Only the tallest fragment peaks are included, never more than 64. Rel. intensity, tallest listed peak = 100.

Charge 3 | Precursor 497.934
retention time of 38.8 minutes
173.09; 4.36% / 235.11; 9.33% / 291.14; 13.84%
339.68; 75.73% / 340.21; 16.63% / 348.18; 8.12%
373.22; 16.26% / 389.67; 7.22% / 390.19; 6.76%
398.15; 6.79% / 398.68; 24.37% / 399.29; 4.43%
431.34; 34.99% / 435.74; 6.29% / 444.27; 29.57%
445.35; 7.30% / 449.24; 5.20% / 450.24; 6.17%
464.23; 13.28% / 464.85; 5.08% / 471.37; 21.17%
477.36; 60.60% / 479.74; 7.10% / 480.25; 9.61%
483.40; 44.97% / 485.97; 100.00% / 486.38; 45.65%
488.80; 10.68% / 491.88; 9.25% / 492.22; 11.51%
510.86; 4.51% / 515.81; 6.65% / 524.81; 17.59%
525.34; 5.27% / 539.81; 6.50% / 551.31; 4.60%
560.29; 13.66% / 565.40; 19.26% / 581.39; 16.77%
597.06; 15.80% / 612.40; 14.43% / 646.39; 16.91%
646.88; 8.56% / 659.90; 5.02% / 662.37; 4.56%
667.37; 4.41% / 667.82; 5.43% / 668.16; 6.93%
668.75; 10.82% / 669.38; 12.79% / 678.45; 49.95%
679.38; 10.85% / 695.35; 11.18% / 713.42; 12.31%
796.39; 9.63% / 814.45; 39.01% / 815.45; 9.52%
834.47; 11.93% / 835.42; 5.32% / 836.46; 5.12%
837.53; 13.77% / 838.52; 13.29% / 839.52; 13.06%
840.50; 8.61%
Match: (tmtpro)-SGYTTPHAPTR
Probability correct: 0.99
Modifications: a TMTpro tag on the N-terminus; Formula: C59[13C]7H103N17[15N]2O20; Theoretical neutral mass: 1490.7802 Da; Intensity explained: 39%; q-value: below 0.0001; Protein match: ATP-grasp domain-containing protein (KY5_4723, A0A291QDG3); Residues: 373-383; Species: Streptomyces formicae; Residues whose order the peaks leave open: S1-G2, P9-R11
Peak identities:
173.09; 4.36% <unknown> / 235.11; 9.33% <unknown> / 291.14; 13.84% <y5++>
339.68; 75.73% <y6++> / 340.21; 16.63% <unknown> / 348.18; 8.12% <unknown>
373.22; 16.26% <y3> / 389.67; 7.22% <unknown> / 390.19; 6.76% <y7++>
398.15; 6.79% <unknown> / 398.68; 24.37% <unknown> / 399.29; 4.43% <unknown>
431.34; 34.99% <b2-H2O> / 435.74; 6.29% <unknown> / 444.27; 29.57% <y4>
445.35; 7.30% <y4 isotope> / 449.24; 5.20% <b2> / 450.24; 6.17% <unknown>
464.23; 13.28% <unknown> / 464.85; 5.08% <unknown> / 471.37; 21.17% <unknown>
477.36; 60.60% <unknown> / 479.74; 7.10% <unknown> / 480.25; 9.61% <unknown>
483.40; 44.97% <unknown> / 485.97; 100.00% <unknown> / 486.38; 45.65% <unknown>
488.80; 10.68% <unknown> / 491.88; 9.25% <unknown> / 492.22; 11.51% <precursor-H2O+++>
510.86; 4.51% <unknown> / 515.81; 6.65% <b7-H2O++> / 524.81; 17.59% <b7++>
525.34; 5.27% <unknown> / 539.81; 6.50% <unknown> / 551.31; 4.60% <unknown>
560.29; 13.66% <b8++> / 565.40; 19.26% <unknown> / 581.39; 16.77% <y5>
597.06; 15.80% <unknown> / 612.40; 14.43% <b3> / 646.39; 16.91% <unknown>
646.88; 8.56% <unknown> / 659.90; 5.02% <unknown> / 662.37; 4.56% <unknown>
667.37; 4.41% <unknown> / 667.82; 5.43% <unknown> / 668.16; 6.93% <unknown>
668.75; 10.82% <unknown> / 669.38; 12.79% <unknown> / 678.45; 49.95% <y6>
679.38; 10.85% <y6 isotope> / 695.35; 11.18% <b4-H2O> / 713.42; 12.31% <b4>
796.39; 9.63% <unknown> / 814.45; 39.01% <b5> / 815.45; 9.52% <b5 isotope>
834.47; 11.93% <unknown> / 835.42; 5.32% <unknown> / 836.46; 5.12% <unknown>
837.53; 13.77% <unknown> / 838.52; 13.29% <unknown> / 839.52; 13.06% <unknown>
840.50; 8.61% <unknown>

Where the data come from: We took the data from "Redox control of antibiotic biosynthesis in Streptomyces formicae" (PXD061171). Material from Streptomyces formicae was analysed. Recorded for this sample: material: whole-cell biomass; medium: SFM agar; time: 5 days growth. Digestion protease: trypsin. Fragmentation was carried out by CID, with Orbitrap Eclipse as the instrument. MS2 resolution: low (0.5 m/z tolerance).